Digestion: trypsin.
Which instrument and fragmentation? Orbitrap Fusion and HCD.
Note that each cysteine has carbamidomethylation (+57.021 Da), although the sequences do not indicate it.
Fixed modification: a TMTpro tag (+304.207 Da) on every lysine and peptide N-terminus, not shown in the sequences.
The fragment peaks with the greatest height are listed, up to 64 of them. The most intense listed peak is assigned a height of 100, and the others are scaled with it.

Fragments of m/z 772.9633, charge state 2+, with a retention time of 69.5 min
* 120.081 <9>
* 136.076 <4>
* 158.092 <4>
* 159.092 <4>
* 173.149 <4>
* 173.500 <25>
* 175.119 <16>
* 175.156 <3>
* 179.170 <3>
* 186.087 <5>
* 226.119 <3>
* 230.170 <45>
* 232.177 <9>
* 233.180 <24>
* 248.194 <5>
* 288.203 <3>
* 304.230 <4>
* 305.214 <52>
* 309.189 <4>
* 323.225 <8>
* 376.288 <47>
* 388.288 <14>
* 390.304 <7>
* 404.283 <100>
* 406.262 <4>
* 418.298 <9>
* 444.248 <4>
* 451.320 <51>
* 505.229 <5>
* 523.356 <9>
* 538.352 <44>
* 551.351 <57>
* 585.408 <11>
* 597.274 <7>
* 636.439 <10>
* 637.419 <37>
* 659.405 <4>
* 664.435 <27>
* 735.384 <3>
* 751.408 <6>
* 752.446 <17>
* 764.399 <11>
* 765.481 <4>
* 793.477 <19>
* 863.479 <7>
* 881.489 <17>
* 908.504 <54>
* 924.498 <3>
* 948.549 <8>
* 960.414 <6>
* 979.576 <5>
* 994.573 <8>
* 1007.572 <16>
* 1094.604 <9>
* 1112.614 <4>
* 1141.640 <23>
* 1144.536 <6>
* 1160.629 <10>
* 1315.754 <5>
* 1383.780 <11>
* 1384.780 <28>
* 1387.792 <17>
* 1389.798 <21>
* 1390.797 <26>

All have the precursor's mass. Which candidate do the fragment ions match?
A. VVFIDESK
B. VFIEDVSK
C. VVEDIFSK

B fits best. Matched b and y fragment ions: 6 for A, 14 for B and 6 for C.

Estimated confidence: almost certain, 99%
Annotated peaks: 120.081 (imm(F)); 305.214 (tag ion); 376.288 (a1+); 404.283 (b1+); 451.320 (y1+); 505.229 (internal-FIED); 523.356 (a2+); 538.352 (y2+); 551.351 (b2+); 636.439 (a3+); 637.419 (y3+); 664.435 (b3+); 752.446 (y4+); 765.481 (a4+); 793.477 (b4+); 863.479 (y5-H2O+); 881.489 (y5+); 908.504 (b5+); 979.576 (a6+); 994.573 (y6+); 1007.572 (b6+); 1094.604 (b7+); 1141.640 (y7+)